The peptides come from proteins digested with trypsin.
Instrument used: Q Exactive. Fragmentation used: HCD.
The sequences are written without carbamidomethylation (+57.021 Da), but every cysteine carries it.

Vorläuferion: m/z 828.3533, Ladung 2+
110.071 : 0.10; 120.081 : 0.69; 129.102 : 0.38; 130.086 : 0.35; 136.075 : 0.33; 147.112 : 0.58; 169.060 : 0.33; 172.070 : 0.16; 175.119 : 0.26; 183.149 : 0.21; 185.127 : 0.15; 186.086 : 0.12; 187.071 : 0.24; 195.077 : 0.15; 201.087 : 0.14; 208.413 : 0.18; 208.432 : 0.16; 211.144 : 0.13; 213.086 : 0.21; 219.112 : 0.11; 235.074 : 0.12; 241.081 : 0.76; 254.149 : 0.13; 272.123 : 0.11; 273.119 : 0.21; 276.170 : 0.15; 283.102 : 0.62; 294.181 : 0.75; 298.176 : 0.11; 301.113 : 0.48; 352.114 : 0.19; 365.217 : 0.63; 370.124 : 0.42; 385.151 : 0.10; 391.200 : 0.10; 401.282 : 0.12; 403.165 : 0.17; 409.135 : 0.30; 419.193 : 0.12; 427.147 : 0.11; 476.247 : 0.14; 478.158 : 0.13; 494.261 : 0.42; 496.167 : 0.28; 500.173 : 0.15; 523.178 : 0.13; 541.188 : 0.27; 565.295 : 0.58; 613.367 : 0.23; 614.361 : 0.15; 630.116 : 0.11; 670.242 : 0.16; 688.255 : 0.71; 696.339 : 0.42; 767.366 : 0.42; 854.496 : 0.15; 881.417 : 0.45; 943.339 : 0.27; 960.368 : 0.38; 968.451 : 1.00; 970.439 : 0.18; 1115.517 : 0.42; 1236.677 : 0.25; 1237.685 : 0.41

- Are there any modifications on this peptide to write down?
  Yes, the peptide bears cyclisation to pyroglutamate on the N-terminus.

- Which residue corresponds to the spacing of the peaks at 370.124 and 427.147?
  The observed gap, 57.023, agrees with the residue mass of glycine (G), 57.021.

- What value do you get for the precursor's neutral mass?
  First m/z − 1.00728, then × 2: 1654.692 Da.

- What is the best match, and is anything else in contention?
  (pyro)-QEEGNFSNAMAEAFK
Confidence: 99%

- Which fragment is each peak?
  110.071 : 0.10 ?; 120.081 : 0.69 immonium F; 129.102 : 0.38 y1-H2O; 130.086 : 0.35 y1-NH3; 136.075 : 0.33 ?; 147.112 : 0.58 y1; 169.060 : 0.33 int EG-H2O; 172.070 : 0.16 int GN; 175.119 : 0.26 ?; 183.149 : 0.21 ?; 185.127 : 0.15 ?; 186.086 : 0.12 int NA; 187.071 : 0.24 int EG; 195.077 : 0.15 ?; 201.087 : 0.14 int AE; 208.413 : 0.18 ?; 208.432 : 0.16 ?; 211.144 : 0.13 ?; 213.086 : 0.21 a2; 219.112 : 0.11 int AF; 235.074 : 0.12 ?; 241.081 : 0.76 b2; 254.149 : 0.13 ?; 272.123 : 0.11 int AEA; 273.119 : 0.21 int SNA; 276.170 : 0.15 y2-H2O; 283.102 : 0.62 int EGN-H2O; 294.181 : 0.75 y2; 298.176 : 0.11 ?; 301.113 : 0.48 int EGN; 352.114 : 0.19 b3-H2O; 365.217 : 0.63 y3; 370.124 : 0.42 b3; 385.151 : 0.10 ?; 391.200 : 0.10 ?; 401.282 : 0.12 ?; 403.165 : 0.17 int AMAE; 409.135 : 0.30 b4-H2O; 419.193 : 0.12 int AEAF; 427.147 : 0.11 b4; 476.247 : 0.14 y4-H2O; 478.158 : 0.13 ?; 494.261 : 0.42 y4; 496.167 : 0.28 ?; 500.173 : 0.15 ?; 523.178 : 0.13 b5-H2O; 541.188 : 0.27 b5; 565.295 : 0.58 y5; 613.367 : 0.23 ?; 614.361 : 0.15 ?; 630.116 : 0.11 ?; 670.242 : 0.16 b6-H2O; 688.255 : 0.71 b6; 696.339 : 0.42 y6; 767.366 : 0.42 y7; 854.496 : 0.15 ?; 881.417 : 0.45 y8; 943.339 : 0.27 b9-NH3; 960.368 : 0.38 b9; 968.451 : 1.00 y9; 970.439 : 0.18 ?; 1115.517 : 0.42 y10; 1236.677 : 0.25 ?; 1237.685 : 0.41 ?